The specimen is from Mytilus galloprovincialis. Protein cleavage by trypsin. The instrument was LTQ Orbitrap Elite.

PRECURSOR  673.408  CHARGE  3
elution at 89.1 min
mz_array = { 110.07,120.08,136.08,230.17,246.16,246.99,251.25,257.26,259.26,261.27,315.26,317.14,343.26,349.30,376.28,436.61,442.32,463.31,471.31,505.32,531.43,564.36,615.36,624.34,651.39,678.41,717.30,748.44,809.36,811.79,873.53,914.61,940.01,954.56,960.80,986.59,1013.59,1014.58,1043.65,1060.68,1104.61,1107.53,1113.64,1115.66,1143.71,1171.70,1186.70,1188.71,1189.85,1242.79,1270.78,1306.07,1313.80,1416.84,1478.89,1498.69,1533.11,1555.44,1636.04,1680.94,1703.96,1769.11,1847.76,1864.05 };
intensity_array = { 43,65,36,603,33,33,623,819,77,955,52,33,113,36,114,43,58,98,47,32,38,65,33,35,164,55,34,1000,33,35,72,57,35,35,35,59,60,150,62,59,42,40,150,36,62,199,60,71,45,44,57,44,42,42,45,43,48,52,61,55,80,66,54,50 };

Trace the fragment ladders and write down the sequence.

With a charge of 3+, the precursor at m/z 673.408 amounts to 2017.202 Da as a neutral molecule.

y-ion ladder, read starting at the C-terminus, from H2O plus a proton (19.018):
y1 376.28: +357.26 = K(+229.16)
y2 463.31: +87.03 = S
y3 564.36: +101.05 = T
y4 651.39: +87.03 = S
y5 748.44: +97.05 = P
y? 1104.61: +356.17 = a gap, not read here
From the last y ion to the whole peptide (MH+): 913.60 = a gap, not read here

The b series goes from the N-terminus, and its starting value is a proton (1.007):
b1 343.26: +342.25 = L/I with the terminal +229.16
b2 442.32: +99.06 = V
b4 914.61: +472.29 = possibly D + K(+229.16)
b5 1043.65: +129.04 = E
b6 1171.70: +128.05 = Q
b7 1270.78: +99.08 = V

Sequence with mass gaps: (tmt)-LV(472.29 Da)EQVPSTSK(tmt). L stands for leucine or isoleucine, which have the same mass.

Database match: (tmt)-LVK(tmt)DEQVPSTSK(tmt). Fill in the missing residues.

472.29 = K(tmt)D (calculated 472.285)
Peptide mass: 2017.203 Da (calculated).

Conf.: 99%
Marked peaks:
mz,ion
748.44,y5+
230.17,intact tag
1171.70,b6+
651.39,y4+
376.28,y1+
343.26,b1+
463.31,y2+
564.36,y3+
1143.71,a6+
1043.65,b5+
442.32,b2+
1270.78,b7+
914.61,b4+
315.26,a1+
1104.61,y8+